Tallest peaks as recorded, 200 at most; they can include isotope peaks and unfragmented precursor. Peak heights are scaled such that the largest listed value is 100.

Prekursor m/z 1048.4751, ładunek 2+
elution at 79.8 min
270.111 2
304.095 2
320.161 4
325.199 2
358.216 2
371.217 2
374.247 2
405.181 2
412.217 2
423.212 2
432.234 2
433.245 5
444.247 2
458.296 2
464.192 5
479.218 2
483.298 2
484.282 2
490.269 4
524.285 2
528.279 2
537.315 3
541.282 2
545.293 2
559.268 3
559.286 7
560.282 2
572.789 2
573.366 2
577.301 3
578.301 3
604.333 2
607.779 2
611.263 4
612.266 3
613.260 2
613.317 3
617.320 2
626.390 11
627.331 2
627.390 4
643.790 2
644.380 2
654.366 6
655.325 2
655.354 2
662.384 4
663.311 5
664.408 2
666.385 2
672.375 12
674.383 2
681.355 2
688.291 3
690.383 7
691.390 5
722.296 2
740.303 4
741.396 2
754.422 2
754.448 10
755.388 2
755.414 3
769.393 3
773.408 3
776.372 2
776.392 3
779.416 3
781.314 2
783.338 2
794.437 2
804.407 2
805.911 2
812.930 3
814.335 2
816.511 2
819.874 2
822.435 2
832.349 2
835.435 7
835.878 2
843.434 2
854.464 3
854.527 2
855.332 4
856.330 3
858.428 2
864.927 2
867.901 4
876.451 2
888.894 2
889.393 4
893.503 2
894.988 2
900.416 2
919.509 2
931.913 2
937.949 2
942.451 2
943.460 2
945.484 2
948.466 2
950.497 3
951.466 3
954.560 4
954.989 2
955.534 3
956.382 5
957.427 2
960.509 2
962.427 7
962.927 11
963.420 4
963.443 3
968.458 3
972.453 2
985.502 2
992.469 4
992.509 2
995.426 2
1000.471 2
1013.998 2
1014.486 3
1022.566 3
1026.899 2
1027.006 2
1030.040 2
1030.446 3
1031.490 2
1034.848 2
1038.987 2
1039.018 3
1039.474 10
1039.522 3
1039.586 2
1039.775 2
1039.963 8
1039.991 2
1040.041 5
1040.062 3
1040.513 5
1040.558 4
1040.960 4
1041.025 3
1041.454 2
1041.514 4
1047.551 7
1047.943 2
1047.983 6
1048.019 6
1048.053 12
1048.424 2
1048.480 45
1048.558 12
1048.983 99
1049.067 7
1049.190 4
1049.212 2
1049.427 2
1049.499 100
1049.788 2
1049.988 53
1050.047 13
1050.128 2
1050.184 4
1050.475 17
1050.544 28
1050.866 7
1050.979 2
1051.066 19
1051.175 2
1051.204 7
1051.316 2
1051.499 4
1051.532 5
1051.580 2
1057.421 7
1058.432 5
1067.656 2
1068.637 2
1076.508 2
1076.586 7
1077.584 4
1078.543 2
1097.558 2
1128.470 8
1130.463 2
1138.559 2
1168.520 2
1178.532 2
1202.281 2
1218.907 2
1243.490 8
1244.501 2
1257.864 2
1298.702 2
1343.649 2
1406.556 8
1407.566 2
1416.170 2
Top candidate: TAFLGSLYDATTDEFC[+57.0215]ER
Posterior probability: 99%
Could also be: none found
Elemental formula: C91H134N22O33S
Theoretical neutral mass: 2094.9204 Da
Intensity explained: 17%
Bond coverage: 14 of 17
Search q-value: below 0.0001
Neutral mass: 2094.936 Da
Stretches of unproven order: T1-A2, C16-R18
Identified fragments:
464.192,y3 +C[+57.0215]ER
611.263,y4 +F
740.303,y5 +E
855.332,y6 +D
956.382,y7 +T
1057.421,y8 +T
1128.470,y9 +A
1243.490,y10 +D
1406.556,y11 +Y
832.349,y14++ +GSL
888.894,y15++ +L
962.427,y16++ +F
320.161,b3 +TAF
433.245,b4 +L
490.269,b5 +G
577.301,b6 +S
690.383,b7 +L
722.296,y5-H2O
559.286,b6-H2O
672.375,b7-H2O
835.435,b8-H2O
662.384,a7
1039.963,prec-NH3++
479.218,int SLYD
612.266,y4 isotope
691.390,b7 isotope
856.330,y6 isotope
962.927,y16++ isotope
963.420,y16++ 2nd isotope
1058.432,y8 isotope
1244.501,y10 isotope
1407.566,y11 isotope

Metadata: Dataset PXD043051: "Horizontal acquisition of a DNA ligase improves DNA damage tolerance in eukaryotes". Derived from Adineta vaga. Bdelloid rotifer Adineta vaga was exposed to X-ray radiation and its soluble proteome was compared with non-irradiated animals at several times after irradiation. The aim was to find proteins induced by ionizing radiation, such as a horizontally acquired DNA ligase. Recorded for this sample: material: whole animal soluble protein extract. Cleavage enzyme: trypsin. These spectra were measured on timsTOF Pro.